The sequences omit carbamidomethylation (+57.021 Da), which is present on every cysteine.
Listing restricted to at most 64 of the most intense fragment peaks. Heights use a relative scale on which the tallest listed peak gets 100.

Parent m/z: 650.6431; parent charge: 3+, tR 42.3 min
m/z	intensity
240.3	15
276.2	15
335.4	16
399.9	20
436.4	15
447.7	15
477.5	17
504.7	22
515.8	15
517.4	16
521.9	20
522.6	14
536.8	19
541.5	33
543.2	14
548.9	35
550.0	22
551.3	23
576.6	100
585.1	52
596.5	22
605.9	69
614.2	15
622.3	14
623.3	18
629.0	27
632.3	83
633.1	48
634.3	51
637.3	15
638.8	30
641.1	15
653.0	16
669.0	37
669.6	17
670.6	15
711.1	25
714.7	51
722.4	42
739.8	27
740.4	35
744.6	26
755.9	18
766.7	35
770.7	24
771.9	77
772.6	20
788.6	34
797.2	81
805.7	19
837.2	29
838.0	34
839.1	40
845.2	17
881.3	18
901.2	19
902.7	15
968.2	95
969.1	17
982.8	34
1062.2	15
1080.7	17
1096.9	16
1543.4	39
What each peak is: 335.4: y5(2+), 399.9: b3, 541.5: y9(2+), 548.9: b10(2+), 605.9: b11(2+), 623.3: b6-18, 632.3: b12-18(2+), 641.1: b6 or b12(2+), 669.0: y5, 714.7: b13(2+), 740.4: y6, 771.9: b14(2+), 845.2: b15(2+), 902.7: b16(2+), 968.2: y8, 969.1: y8 M+1
Possible sequences:
- DFHSPGEVIDLAFNM[Oxidation]NK (confidence 99%)
PTMs: oxidation on M15
Theoretical neutral mass: 1948.8989 Da
Matched intensity: 33%
Cleavages seen: 10 of 16
Neutral mass: 1948.907 Da

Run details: This sample is of Trichococcus patagoniensis origin. Sample conditions: strain: DSM 18806T; material: cells; treatment: growth at 30 °C; extract: French press lysate, in-gel tryptic digest; fraction: gel slice b. The sample was digested using trypsin. Acquisition details: instrument LTQ Orbitrap, fragmentation CID. Fragment m/z values are accurate only to about 0.5.